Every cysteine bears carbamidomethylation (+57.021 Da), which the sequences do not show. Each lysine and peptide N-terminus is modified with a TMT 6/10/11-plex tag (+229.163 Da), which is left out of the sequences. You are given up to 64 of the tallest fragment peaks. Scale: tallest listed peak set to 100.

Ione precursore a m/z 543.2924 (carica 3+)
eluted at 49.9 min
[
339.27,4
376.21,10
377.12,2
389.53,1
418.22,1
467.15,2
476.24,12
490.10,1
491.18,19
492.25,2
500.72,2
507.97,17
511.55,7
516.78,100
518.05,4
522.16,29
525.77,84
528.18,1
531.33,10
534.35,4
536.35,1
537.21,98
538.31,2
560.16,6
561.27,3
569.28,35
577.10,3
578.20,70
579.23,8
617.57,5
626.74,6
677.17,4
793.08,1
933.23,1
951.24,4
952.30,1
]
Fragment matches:
ion	m/z
y1	376.21
y2	491.18
y3	578.20
y4	677.17
y4(2+)	339.27
b3	577.10
b7	951.24
b7(2+)	476.24
b8(2+)	525.77
b9(2+)	569.28
b7-H2O(2+)	467.15
b8-H2O(2+)	516.78
parent-H2O(3+)	537.21
y2 M+1	492.25
y3 M+1	579.23
b7 M+1	952.30
Possible peptides:
- M[Oxidation]SISEGTVSDK (prob. 99%)
Precursor mass error: +0.8 ppm
Matched intensity: 81%
Bonds covered: 5 of 10
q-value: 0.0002
Protein's organism: Mus musculus
Order taken from the database: M1-I3, S4-T7

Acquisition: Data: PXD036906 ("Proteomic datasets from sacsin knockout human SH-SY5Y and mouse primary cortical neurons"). Sample from Mus musculus. Protease used: trypsin. The peptide ions were fragmented by CID. Fragment masses are of low resolution, good to about 0.5 m/z.